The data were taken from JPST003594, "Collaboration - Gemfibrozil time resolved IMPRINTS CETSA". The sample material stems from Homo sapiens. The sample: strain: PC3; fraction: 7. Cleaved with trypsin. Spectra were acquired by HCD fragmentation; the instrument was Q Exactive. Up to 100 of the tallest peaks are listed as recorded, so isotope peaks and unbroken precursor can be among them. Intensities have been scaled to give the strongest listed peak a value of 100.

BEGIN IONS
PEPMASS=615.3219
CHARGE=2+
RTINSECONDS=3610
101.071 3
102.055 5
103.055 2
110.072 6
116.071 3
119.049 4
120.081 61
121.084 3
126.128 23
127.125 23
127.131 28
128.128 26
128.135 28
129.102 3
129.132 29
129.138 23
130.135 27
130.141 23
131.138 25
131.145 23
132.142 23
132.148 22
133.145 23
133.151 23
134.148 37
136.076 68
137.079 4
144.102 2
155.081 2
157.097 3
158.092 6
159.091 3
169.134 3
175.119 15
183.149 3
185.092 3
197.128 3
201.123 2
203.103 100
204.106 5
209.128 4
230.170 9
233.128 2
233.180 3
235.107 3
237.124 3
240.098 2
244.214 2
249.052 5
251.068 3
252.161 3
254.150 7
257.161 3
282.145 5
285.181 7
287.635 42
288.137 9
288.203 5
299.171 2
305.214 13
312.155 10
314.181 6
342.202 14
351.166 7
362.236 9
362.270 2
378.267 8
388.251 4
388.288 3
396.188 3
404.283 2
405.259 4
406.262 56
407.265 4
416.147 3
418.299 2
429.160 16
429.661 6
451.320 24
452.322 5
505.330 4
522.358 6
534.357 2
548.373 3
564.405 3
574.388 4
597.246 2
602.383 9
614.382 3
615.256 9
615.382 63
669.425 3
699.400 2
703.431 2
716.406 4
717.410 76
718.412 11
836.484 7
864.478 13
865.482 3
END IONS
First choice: (tmtpro)-TPVDFYPS
Estimated confidence: fairly high
Elemental formula: C52[13C]7H85N9[15N]2O17 | Monoisotopic mass: 1228.6300 Da | Share of listed intensity explained: 69% | Bonds covered: 5 of 7 | Source protein: Protein PRRC2B (PRRC2B, Q5JSZ5) | Residues: 690-697 | Taxon: Homo sapiens | Precursor neutral mass: 1228.629 Da | Order taken from the database: P2-V3, P7-S8
Peak annotations: {"203.103": "y2", "406.262": "b1", "602.383": "b3", "717.410": "b4", "864.478": "b5", "185.092": "y2-H2O", "699.400": "b4-H2O", "378.267": "a1", "574.388": "a3", "836.484": "a5", "169.134": "internal-PV-CO", "197.128": "internal-PV", "312.155": "internal-PVD", "120.081": "imm. F", "136.076": "imm. Y", "305.214": "cleaved tag", "126.128": "reporter ion", "127.125": "reporter ion", "127.131": "reporter ion", "128.128": "reporter ion", "128.135": "reporter ion", "129.132": "reporter ion", "129.138": "reporter ion", "130.135": "reporter ion", "130.141": "reporter ion", "131.138": "reporter ion", "131.145": "reporter ion", "132.142": "reporter ion", "132.148": "reporter ion", "133.145": "reporter ion", "133.151": "reporter ion", "134.148": "reporter ion", "121.084": "imm. F isotope", "137.079": "imm. Y isotope", "204.106": "y2 isotope", "407.265": "b1 isotope", "718.412": "b4 isotope", "865.482": "b5 isotope"}